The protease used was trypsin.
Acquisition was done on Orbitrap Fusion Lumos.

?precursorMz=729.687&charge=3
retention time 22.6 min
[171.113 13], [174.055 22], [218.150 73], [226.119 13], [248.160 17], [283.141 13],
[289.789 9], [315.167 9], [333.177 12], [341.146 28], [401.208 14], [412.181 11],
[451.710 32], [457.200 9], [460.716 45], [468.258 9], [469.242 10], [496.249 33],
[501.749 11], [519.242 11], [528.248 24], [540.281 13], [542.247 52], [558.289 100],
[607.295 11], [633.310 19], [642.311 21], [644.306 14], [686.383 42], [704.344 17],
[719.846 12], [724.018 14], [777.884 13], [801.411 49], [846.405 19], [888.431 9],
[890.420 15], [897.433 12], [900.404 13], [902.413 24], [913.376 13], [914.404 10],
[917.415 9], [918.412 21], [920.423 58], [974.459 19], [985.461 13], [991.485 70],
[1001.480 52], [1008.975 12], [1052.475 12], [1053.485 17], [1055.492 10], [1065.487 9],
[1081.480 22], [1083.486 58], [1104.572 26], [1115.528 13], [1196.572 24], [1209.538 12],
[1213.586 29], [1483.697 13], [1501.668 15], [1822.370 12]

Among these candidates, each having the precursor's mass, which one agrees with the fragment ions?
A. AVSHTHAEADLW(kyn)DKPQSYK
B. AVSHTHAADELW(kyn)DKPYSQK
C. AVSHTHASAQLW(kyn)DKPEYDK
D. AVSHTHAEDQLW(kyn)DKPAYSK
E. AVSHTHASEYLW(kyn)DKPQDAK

E fits best. Matches (b and y ions) = 9 for A, 9 for B, 8 for C, 8 for D and 22 for E.

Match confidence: 0.90
Assignments:
- 558.289: y5
- 218.150: y2
- 991.485: y8
- 920.423: b9
- 1083.486: b10
- 542.247: b10++
- 801.411: y7
- 460.716: b9++
- 686.383: y6
- 496.249: b5
- 451.710: b9-H2O++
- 341.146: int. PQD
- 1104.572: y9
- 1196.572: b11
- 902.413: b9-H2O
- 633.310: b6
- 974.459: y8-NH3
- 846.405: y14++
- 704.344: b7
- 1501.668: b13
- 401.208: y7++
- 724.018: p-NH3+++
- 171.113: b2
- 1483.697: y12
- 226.119: int. PQ
- 540.281: y5-H2O
- 985.461: b17++
- 333.177: y3
- 1008.975: y17++
- 412.181: int. PQDA
- 1055.492: a10
- 469.242: int. DKPQ
- 468.258: a5
- 315.167: y3-H2O